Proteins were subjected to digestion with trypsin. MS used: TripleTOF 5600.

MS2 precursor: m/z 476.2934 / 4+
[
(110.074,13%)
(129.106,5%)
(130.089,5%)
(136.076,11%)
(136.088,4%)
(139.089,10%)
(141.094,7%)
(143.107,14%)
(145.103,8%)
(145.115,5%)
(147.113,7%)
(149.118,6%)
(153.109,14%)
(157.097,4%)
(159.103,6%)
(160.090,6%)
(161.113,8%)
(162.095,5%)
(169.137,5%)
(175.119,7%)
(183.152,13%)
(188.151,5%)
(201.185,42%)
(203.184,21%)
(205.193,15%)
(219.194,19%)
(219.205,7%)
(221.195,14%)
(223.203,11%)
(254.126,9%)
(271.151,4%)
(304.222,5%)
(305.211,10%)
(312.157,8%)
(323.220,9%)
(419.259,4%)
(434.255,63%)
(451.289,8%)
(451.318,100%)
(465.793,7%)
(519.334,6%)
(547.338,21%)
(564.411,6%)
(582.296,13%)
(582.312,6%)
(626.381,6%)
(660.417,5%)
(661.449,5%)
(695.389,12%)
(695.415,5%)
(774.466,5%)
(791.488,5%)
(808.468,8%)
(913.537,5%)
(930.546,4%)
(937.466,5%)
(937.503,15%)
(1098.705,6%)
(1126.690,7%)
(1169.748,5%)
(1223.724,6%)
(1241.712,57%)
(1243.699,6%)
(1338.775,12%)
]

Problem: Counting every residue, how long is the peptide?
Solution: A total of 11 residues.

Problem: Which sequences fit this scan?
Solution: [iTRAQ8plex]-EILNRPVDPIK[iTRAQ8plex] (99%)

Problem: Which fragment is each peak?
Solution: 451.318 = y1, 434.255 = b1, 1241.712 = b8, 547.338 = b2, 1338.775 = b9, 305.211 = tag ion, 312.157 = int(PVD), 465.793 = b5++, 1126.690 = b7, 660.417 = b3, 774.466 = b4, 661.449 = y3, 913.537 = b5-NH3

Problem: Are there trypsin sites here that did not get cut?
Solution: None were missed.